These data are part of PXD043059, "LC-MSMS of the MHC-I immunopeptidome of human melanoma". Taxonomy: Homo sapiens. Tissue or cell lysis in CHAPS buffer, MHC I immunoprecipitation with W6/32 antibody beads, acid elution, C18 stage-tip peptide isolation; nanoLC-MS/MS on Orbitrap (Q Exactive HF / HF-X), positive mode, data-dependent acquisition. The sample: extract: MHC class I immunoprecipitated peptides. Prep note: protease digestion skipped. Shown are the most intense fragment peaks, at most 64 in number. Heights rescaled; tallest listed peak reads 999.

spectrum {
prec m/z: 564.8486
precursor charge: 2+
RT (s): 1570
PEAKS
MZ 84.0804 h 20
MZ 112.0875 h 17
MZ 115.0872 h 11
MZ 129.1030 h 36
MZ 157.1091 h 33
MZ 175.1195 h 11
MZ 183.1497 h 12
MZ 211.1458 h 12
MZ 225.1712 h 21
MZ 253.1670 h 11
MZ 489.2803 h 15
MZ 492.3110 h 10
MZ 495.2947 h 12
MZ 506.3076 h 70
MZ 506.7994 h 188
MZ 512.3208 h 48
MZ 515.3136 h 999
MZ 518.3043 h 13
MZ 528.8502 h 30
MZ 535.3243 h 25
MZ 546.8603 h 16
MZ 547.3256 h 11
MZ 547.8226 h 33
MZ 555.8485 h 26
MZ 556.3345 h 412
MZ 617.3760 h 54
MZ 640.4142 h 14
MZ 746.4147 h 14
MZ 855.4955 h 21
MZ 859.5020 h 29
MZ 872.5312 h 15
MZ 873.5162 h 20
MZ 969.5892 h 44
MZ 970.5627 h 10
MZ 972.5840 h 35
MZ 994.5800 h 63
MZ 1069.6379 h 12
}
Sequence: RLLEKSQRV, 0.99
Modifications: none
Theoretical neutral mass: 1127.6775 Da
Explained intensity: 36%
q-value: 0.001
Protein match: DNA-directed RNA polymerase III subunit RPC3 (POLR3C, Q9BUI4)
Residues: 459-467
Organism: Homo sapiens
Residues whose order the peaks leave open: S6-Q7
Labelled peaks:
489.28 → y4
617.38 → y5
746.41 → y6
859.50 → y7
972.58 → y8
512.32 → b4
640.41 → b5
855.50 → b7
506.31 → b8++
253.17 → b2-NH3
495.29 → b4-NH3
994.58 → b8-NH3
555.85 → parent-H2O++
556.33 → parent-NH3++
84.08 → K-NH3 immonium
112.09 → R-NH3 immonium